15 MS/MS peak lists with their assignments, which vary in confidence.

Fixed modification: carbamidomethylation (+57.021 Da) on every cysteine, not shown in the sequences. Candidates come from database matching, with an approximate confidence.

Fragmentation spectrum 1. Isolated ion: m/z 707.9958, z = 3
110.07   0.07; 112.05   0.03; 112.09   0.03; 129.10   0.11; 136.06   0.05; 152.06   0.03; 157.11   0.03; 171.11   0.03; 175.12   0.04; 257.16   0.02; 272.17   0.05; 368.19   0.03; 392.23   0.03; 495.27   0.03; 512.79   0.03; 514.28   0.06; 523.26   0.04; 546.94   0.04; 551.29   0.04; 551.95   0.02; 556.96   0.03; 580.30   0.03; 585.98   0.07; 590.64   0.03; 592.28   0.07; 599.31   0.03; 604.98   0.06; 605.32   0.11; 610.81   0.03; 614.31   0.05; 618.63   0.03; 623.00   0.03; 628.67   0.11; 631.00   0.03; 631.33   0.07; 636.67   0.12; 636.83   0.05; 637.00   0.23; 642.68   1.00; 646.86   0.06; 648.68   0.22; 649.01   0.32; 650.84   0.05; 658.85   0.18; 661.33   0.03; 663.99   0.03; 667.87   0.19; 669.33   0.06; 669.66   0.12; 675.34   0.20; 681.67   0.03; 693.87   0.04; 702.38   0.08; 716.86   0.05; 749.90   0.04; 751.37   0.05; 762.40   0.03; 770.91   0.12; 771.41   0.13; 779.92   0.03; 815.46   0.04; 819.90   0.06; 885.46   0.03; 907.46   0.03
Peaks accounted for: nothing assigned
Best hit: none found

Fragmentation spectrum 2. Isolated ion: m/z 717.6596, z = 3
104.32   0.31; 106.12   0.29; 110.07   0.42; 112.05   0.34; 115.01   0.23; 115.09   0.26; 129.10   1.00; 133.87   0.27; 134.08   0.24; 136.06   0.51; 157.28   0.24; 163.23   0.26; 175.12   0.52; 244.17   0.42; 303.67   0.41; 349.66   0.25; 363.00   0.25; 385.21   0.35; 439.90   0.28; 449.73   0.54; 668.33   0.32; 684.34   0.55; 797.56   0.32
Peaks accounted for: nothing assigned
Best hit: unidentified

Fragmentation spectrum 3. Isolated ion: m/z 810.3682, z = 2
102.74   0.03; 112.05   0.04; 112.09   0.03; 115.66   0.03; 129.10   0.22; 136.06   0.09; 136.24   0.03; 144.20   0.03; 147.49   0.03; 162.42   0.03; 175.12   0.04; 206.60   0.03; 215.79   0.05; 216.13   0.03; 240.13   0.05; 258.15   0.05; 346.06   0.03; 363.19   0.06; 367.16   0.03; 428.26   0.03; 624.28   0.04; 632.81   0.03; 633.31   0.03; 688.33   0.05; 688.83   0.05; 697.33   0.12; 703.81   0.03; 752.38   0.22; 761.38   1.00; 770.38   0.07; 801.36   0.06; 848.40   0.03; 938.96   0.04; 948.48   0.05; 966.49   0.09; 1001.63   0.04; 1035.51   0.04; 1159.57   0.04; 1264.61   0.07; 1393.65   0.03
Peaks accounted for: nothing assigned
Best hit: not identified

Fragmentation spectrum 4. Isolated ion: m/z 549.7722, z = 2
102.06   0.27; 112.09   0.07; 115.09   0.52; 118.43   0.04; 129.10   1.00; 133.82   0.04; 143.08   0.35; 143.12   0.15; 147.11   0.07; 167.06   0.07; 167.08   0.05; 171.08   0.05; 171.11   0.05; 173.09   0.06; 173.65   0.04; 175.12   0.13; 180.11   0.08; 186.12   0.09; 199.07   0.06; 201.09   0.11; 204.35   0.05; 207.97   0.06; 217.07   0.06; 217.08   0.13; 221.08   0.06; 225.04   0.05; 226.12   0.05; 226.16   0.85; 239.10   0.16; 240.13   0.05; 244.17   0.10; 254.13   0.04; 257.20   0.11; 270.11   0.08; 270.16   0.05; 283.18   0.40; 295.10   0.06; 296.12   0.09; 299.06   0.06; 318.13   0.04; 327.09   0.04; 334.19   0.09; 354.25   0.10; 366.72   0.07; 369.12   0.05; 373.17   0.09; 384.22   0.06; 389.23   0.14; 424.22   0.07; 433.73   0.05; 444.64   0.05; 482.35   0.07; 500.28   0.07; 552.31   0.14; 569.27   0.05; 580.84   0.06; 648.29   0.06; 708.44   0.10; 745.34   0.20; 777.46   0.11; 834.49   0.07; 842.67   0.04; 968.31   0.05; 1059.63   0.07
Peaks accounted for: nothing assigned
Best hit: no confident match

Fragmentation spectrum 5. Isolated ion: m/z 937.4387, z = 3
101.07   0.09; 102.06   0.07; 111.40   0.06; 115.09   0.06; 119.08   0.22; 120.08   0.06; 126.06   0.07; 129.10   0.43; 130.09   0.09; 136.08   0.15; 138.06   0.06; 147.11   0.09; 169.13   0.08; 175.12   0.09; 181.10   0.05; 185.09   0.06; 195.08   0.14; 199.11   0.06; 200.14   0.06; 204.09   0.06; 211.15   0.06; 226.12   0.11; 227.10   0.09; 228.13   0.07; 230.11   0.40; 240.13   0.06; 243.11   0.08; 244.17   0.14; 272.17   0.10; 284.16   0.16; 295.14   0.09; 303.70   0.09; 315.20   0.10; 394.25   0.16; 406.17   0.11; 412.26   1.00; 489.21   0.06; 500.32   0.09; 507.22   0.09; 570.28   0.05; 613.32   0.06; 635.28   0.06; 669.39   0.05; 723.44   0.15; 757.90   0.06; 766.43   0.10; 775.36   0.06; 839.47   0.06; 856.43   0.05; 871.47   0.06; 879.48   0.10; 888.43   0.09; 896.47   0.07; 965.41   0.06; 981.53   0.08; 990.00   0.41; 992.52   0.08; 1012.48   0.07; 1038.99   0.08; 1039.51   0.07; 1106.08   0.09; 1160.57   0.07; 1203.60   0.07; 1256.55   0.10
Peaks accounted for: nothing assigned
Best hit: unknown

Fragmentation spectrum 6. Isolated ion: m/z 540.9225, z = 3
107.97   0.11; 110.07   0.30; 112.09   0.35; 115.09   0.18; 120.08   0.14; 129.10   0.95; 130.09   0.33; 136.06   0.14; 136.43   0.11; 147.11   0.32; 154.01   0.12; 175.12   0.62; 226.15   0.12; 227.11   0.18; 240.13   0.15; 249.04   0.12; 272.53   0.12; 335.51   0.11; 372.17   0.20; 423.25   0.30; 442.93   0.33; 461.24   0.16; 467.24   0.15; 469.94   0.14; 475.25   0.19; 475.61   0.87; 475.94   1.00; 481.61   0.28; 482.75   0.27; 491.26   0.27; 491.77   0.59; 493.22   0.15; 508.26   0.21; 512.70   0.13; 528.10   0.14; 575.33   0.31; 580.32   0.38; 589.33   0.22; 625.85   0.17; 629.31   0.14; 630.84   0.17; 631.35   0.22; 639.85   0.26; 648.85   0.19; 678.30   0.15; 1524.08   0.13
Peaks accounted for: nothing assigned
Best hit: unknown

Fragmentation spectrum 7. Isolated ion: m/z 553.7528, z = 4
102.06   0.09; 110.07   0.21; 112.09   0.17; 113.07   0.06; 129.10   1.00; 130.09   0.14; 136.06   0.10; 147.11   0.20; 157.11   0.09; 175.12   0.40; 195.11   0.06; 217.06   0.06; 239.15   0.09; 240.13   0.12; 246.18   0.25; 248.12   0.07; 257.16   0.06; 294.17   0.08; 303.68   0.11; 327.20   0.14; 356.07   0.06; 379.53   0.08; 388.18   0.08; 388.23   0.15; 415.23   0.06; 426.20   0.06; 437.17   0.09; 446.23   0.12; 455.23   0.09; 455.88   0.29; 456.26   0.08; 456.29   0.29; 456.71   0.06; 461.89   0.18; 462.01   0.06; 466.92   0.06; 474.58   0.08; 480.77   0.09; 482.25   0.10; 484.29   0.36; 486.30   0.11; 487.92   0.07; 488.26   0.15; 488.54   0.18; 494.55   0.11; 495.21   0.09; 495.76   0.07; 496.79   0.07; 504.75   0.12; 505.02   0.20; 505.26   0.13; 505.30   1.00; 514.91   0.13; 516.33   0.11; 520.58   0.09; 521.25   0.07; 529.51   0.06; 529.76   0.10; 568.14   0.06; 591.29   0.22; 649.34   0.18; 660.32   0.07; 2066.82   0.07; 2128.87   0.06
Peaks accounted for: nothing assigned
Best hit: unassigned

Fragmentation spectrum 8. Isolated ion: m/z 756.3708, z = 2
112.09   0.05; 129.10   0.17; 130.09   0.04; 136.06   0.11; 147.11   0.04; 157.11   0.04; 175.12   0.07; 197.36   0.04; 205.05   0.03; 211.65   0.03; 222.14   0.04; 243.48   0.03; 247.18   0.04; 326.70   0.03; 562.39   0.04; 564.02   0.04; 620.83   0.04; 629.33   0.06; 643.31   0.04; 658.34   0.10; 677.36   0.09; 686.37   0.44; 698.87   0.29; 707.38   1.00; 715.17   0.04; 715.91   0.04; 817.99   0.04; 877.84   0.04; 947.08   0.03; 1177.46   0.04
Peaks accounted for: nothing assigned
Best hit: no peptide assigned

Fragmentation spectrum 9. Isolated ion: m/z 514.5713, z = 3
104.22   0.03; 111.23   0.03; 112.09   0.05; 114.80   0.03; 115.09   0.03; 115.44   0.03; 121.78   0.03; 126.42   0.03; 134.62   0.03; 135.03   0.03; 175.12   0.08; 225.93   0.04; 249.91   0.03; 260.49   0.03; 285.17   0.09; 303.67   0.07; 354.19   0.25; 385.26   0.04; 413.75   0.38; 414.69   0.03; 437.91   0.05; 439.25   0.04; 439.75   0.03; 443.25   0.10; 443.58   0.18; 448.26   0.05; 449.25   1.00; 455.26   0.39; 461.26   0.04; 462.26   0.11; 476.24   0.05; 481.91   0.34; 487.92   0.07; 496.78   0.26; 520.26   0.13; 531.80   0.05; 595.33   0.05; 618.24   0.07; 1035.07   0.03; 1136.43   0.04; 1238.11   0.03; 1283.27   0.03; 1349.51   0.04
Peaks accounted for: nothing assigned
Best hit: no confident match

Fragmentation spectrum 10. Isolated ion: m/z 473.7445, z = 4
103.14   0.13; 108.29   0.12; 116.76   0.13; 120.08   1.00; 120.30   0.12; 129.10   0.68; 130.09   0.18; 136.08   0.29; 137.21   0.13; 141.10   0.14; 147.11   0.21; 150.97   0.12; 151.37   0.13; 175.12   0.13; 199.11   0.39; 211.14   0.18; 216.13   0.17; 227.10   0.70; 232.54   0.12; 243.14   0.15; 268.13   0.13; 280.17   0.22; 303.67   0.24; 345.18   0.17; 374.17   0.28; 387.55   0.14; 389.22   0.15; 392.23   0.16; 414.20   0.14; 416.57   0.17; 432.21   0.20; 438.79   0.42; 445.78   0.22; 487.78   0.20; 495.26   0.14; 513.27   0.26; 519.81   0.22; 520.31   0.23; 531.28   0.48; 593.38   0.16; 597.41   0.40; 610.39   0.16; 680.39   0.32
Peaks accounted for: nothing assigned
Best hit: unknown

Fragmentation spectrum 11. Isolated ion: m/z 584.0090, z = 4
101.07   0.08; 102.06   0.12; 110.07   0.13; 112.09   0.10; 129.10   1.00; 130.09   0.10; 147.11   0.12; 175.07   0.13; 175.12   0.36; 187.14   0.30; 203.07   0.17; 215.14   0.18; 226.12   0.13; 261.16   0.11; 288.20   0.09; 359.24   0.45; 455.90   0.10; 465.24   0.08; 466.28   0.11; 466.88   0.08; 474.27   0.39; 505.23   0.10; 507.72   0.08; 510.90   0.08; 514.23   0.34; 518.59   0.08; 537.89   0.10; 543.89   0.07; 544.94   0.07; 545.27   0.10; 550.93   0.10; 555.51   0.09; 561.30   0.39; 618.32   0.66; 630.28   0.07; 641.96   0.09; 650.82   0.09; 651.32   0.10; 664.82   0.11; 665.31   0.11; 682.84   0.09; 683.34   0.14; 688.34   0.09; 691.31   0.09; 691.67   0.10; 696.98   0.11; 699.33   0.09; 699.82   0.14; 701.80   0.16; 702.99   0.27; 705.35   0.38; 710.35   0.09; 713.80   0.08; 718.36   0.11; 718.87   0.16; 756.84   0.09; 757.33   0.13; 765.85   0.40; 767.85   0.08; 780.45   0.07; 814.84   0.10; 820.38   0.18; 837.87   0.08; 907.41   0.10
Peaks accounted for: nothing assigned
Best hit: not identified

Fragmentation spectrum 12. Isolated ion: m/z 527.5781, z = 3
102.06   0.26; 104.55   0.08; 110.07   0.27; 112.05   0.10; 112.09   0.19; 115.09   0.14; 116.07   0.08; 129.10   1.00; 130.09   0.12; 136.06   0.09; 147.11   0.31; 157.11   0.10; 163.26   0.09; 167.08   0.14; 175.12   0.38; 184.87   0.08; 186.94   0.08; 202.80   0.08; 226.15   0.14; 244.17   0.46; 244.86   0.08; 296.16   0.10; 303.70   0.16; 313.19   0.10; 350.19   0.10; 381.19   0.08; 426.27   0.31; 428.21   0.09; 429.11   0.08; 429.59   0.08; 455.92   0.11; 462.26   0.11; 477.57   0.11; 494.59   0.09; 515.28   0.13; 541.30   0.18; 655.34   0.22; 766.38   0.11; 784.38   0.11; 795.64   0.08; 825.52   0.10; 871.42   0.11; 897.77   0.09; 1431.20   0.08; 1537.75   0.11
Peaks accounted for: nothing assigned
Best hit: no confident match

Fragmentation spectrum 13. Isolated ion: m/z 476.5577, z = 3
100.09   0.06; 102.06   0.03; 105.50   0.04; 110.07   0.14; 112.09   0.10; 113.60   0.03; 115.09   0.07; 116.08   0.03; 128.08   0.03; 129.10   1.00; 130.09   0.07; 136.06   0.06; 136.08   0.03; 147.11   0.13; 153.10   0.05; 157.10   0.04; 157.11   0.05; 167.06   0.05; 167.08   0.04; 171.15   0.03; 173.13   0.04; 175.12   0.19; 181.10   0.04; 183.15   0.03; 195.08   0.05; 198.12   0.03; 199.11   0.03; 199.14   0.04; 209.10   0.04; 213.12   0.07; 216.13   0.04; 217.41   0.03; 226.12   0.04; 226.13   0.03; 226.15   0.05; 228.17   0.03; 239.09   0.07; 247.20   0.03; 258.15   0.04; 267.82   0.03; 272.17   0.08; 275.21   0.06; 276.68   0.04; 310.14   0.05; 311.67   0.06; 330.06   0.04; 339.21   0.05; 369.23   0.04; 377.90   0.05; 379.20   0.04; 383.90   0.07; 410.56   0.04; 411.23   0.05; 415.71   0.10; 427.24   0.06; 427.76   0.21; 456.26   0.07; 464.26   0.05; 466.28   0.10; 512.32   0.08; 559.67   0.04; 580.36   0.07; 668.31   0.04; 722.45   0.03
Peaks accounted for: nothing assigned
Best hit: not identified

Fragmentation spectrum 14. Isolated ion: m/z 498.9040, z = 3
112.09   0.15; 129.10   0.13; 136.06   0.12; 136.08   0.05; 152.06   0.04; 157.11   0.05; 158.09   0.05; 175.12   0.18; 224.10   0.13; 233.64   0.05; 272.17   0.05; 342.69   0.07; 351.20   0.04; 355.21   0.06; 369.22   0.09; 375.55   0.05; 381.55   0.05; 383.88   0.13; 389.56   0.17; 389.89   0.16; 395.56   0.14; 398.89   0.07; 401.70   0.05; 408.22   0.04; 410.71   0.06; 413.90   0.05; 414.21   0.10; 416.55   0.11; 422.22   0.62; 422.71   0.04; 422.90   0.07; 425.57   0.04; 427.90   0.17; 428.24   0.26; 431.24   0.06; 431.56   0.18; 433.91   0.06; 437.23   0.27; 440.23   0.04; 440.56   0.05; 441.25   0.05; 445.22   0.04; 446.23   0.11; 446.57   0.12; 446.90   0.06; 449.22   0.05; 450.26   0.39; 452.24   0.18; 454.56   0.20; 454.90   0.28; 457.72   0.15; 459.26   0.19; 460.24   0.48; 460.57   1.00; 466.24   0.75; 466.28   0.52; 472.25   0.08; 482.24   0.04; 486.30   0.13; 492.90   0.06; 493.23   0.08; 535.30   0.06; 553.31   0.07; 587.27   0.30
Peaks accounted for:
  466.24 precursor-H3PO4+++
  422.22 y9+++
  466.28 y4+
  175.12 y1+
  112.09 immonium R-NH3
  369.22 y3+
  493.23 precursor-NH3+++
  492.90 precursor-H2O+++
  535.30 y5-H3PO4+
  272.17 y2+
  233.64 y4++
  136.08 immonium Y
  158.09 y1-NH3+
  157.11 y1-H2O+
  422.71 b6-H2O++
Best hit: DDYRRRS[Phospho]PPPR
Certainty: likely
Other possibilities: DDY[Phospho]RRRSPPPR, long shot

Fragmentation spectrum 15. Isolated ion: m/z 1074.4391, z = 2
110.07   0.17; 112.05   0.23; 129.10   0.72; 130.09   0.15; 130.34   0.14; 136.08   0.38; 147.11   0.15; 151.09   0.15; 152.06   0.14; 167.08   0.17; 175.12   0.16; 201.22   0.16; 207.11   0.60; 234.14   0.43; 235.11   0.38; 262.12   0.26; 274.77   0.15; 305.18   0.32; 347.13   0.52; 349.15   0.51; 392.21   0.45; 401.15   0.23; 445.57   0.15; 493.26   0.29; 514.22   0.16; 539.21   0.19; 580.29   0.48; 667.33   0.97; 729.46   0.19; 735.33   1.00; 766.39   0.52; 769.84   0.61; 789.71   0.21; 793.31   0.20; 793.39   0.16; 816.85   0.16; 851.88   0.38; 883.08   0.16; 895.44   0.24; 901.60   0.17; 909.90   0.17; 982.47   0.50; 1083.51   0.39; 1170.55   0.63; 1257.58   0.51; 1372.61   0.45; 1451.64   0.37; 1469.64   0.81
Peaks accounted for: nothing assigned
Best hit: no peptide assigned

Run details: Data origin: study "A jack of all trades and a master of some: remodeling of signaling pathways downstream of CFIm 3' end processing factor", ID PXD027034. This one is from Homo sapiens. MS used: Q Exactive HF.